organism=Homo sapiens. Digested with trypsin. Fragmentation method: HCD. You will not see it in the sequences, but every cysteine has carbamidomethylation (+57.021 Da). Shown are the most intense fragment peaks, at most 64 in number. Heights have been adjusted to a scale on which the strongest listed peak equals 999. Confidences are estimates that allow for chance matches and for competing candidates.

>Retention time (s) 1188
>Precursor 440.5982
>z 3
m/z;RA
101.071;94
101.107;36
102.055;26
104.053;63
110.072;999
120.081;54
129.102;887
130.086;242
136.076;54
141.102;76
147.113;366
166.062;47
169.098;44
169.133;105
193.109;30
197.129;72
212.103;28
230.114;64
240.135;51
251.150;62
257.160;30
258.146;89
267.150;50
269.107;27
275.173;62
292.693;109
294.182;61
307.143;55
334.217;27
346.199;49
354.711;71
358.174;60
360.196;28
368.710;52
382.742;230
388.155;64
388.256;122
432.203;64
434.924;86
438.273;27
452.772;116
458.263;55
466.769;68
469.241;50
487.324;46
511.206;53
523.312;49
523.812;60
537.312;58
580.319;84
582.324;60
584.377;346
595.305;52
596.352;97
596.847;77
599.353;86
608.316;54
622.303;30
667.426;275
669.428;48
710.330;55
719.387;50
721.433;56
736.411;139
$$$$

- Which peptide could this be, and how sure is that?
  KTQQLHPVLQK
Probability correct: 99%

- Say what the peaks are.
  y1 at 147.113; y2 at 275.173; y3 at 388.256; y4 at 487.324; y5 at 584.377; y5^2+ at 292.693; y6 at 721.433; y10^2+ at 596.352; b5 at 599.353; b6 at 736.411; b6^2+ at 368.710; b8^2+ at 466.769; b9^2+ at 523.312; y1-18 at 129.102; y1-17 at 130.086; y2-18 at 257.160; y2-17 at 258.146; y9-17^2+ at 537.312; b4-17 at 469.241; b5-17 at 582.324; b6-17 at 719.387; b6-17^2+ at 360.196; a1 at 101.107; precursor-17^3+ at 434.924; internal PV-28 at 169.133; internal PV at 197.129; internal TQ-18 at 212.103; internal TQ at 230.114; internal LH at 251.150; internal TQQ at 358.174; internal PVLQ at 438.273; Imm-Q at 101.071; Imm-H at 110.072; b9^2+ isotope at 523.812